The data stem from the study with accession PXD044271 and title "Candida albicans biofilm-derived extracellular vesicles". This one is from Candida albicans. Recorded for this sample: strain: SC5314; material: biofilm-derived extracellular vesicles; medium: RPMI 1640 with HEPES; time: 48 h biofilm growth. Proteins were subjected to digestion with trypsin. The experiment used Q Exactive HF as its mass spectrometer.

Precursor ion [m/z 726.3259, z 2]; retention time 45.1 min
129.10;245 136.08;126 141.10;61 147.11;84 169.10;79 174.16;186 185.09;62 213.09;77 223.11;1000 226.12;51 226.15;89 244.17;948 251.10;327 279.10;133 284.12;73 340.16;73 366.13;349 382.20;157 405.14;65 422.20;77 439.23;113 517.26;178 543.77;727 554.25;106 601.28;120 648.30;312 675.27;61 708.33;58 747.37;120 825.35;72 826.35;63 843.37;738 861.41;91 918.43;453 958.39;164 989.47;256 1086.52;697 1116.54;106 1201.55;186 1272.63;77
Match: SYDPAGNVMGTDPK - 99%
Precursor mass error: -1.8 ppm | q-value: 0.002 | Species: Candida albicans | Termini: one end was not made by the enzyme
Fragment ions:
y1-H2O	129.10
imm. Y	136.08
int(PA-CO)	141.10
y1	147.11
int(PA)	169.10
int(DP-CO)	185.09
int(DP)	213.09
a2	223.11
int(PAG)	226.12
y2-H2O	226.15
y2	244.17
b2	251.10
int(YD)	279.10
int(DPA)	284.12
int(PAGN)	340.16
b3	366.13
int(MGTD)	405.14
y8-H2O(2+)	422.20
int(PAGNV)	439.23
y5	517.26
y11(2+)	543.77
y12(2+)	601.28
y6	648.30
y7	747.37
y8	861.41
y9	918.43
y10	989.47
y11	1086.52
y12	1201.55